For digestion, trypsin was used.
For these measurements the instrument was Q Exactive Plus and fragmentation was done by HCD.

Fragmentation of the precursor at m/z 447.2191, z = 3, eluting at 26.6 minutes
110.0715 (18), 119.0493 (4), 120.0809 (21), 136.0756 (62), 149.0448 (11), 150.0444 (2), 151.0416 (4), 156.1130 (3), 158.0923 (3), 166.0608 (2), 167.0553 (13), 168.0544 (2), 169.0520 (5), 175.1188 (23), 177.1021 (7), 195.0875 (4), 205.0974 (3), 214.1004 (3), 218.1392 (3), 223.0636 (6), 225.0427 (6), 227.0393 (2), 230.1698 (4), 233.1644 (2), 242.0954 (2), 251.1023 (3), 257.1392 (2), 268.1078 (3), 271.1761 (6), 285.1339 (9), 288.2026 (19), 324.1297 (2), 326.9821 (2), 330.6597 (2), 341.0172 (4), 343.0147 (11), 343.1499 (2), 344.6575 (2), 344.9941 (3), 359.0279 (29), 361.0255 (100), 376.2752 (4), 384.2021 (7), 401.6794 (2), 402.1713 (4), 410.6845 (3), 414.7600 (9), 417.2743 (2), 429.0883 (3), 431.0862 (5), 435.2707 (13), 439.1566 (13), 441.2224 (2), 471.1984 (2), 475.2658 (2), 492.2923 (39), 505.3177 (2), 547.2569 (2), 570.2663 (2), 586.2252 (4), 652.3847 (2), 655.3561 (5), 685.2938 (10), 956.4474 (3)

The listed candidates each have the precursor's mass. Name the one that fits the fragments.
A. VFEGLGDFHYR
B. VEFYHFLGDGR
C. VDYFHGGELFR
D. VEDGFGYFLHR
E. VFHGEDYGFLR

E. Count the b and y ions that match: 2 for A, 1 for B, 3 for C, 1 for D and 13 for E.

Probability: 0.99
Explained peaks: imm. H at 110.0715; imm. F at 120.0809; imm. Y at 136.0756; y(1)-NH3 at 158.0923; y(1) at 175.1188; internal GF-CO at 177.1021; internal HG at 195.0875; internal GF at 205.0974; y(3)++ at 218.1392; internal FH-CO at 257.1392; y(2)-NH3 at 271.1761; internal FH at 285.1339; y(2) at 288.2026; internal HGE at 324.1297; b(6)++ at 343.1499; b(3) at 384.2021; y(3) at 435.2707; internal HGED at 439.1566; b(4) at 441.2224; internal FHGE at 471.1984; y(4)-NH3 at 475.2658; y(4) at 492.2923; y(9)++ at 547.2569; b(5) at 570.2663; y(5) at 655.3561; b(6) at 685.2938; y(8) at 956.4474